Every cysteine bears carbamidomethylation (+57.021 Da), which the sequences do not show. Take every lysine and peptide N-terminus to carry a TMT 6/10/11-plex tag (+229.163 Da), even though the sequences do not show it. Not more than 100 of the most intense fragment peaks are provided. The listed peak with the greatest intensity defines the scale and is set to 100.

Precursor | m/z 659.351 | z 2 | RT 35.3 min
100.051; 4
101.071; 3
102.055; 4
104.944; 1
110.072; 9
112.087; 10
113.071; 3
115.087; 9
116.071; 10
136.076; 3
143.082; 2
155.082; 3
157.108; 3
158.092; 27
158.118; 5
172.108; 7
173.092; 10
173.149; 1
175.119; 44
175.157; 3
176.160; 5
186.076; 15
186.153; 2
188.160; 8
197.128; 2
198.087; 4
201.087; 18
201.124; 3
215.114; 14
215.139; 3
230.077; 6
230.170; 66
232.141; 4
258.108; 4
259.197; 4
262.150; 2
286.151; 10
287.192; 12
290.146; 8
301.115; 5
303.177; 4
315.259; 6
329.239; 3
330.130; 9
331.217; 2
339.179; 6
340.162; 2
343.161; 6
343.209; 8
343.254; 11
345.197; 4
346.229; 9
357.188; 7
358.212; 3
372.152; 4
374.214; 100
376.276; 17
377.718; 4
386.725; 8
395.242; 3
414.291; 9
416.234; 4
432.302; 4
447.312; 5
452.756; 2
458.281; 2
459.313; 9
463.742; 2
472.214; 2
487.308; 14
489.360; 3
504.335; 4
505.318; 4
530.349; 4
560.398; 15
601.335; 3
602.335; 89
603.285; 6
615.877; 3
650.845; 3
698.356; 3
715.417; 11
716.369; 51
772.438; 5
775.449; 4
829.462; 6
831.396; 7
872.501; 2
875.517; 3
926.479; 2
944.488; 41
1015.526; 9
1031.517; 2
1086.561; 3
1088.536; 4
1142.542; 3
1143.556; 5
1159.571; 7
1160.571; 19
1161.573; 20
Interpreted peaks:
175.119	y1
232.141	y2
303.177	y3
374.214	y4
603.285	y7
716.369	y8
831.396	y9
1031.517	y11
287.192	b1
487.308	b3
602.335	b4
715.417	b5
772.438	b6
829.462	b7
944.488	b8
1015.526	b9
1086.561	b10
157.108	y1-18
158.092	y1-17
215.114	y2-17
286.151	y3-17
357.188	y4-17
472.214	y5-17
698.356	y8-18
463.742	y10-18^2+
926.479	b8-18
259.197	a1
346.229	a2
459.313	a3
650.845	prec-17^2+
115.087	int AA-28
143.082	int AA
201.124	int SL
230.077	int GGD
258.108	int DAA
301.115	int GGDA
343.161	int DLGG
112.087	imm. R-17
230.170	tag ion
Ranking:
#1 GSLDLGGDAAGR, probability 98%
Modified residues: only the fixed ones
Organism: Mus musculus
Neutral mass: 1316.687 Da
Peptide ends: one end was not made by the enzyme
Stretches of unproven order: S2-L3

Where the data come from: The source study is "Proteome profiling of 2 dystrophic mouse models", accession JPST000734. The material is from Mus musculus. Conditions of this sample: strain: C57BL/6 background; material: tibialis anterior muscle; health: mixed: healthy and Duchenne muscular dystrophy models; time: 16 weeks of age; multiplexed genotypes: wild type, mdx, mdx52 (3 mice each); fraction: IEF fraction 21. The proteins were cleaved with trypsin. The fragmentation method was HCD, and the measurements were made on Q Exactive.